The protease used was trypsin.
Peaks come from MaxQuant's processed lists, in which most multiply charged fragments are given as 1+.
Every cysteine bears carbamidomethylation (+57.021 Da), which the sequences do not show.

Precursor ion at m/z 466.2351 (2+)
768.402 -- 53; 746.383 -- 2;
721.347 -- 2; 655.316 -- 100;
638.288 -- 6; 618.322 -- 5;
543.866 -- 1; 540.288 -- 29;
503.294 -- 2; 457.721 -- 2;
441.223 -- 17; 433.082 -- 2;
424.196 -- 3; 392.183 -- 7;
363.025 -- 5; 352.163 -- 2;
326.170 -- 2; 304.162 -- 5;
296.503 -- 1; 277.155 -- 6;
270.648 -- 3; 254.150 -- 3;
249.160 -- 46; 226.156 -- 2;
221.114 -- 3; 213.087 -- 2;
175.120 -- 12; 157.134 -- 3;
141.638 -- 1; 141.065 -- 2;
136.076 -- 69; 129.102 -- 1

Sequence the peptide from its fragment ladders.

The 2+ precursor ion, m/z 466.2351, has neutral mass 930.456 Da.

From a start of water plus a proton (19.018), the y ions read from the C-terminal end:
y1 175.120: +156.102 = R
y2 304.162: +129.042 = E
y3 441.223: +137.061 = H
y4 540.288: +99.065 = V
y5 655.316: +115.028 = D
y6 768.402: +113.086 = L/I
MH+ minus the last y ion: 163.06 = Y

b ions: N-terminus first, starting mass one proton (1.007):
b2 277.155: +276.148 = a gap consistent with L/I + Y
b3 392.183: +115.028 = D

The matching sequence is YLDVHER, which has a calculated mass of 930.456 Da. The steps do not tell L from I, so the letters chosen there are not shown by the ladders.

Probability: 0.99
Labelled peaks: immonium Y 136.076, y1 175.120, a2 249.160, y4(2+) 270.648, b2 277.155, y2 304.162, int(DVH) 352.163, b3 392.183, y3-17 424.196, y3 441.223, precursor-17(2+) 457.721, y4 540.288, y5-17 638.288, y5 655.316, y6 768.402